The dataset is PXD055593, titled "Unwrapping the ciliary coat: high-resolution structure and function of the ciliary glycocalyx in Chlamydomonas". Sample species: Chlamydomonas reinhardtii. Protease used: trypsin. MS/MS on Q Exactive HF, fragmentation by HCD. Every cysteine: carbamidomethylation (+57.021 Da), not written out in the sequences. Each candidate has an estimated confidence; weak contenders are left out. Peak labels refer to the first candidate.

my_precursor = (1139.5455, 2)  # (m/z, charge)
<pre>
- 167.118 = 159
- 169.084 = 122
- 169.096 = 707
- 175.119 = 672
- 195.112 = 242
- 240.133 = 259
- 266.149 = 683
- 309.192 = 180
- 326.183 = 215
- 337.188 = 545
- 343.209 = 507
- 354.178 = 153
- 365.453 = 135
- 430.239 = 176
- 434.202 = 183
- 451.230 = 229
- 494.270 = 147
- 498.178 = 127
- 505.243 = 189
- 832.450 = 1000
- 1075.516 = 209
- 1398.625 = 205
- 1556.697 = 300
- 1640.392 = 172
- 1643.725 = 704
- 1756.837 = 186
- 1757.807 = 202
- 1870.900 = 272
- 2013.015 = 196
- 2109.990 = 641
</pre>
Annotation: y1 = 175.12; y3 = 343.21; y4 = 430.24; y8 = 832.45; y13 = 1398.63; y15 = 1556.70; y16 = 1643.73; y17 = 1756.84; y21 = 2109.99; b2 = 169.10; b3 = 266.15; b4 = 337.19; y3-NH3 = 326.18; b6-NH3 = 505.24; a4 = 309.19; internal PP-CO = 167.12; internal PP = 195.11; internal PAA = 240.13; internal PAAN = 354.18; internal PPAAN = 451.23
Best match: APPAANLSGTGSCFDTTSLSPAR
Chance of being right: 98%
Modifications: only the fixed ones; Monoisotopic mass: 2277.0696 Da; Precursor mass error: +3.0 ppm; Source protein: Parkin-co-regulated gene product (PACRG, B1B601); Location: 23-45; Organism: Chlamydomonas reinhardtii; Observed mass: 2277.076 Da; Residues whose order the peaks leave open: A1-P2, A5-N6, G9-T10, G11-D15, T16-L19, P21-A22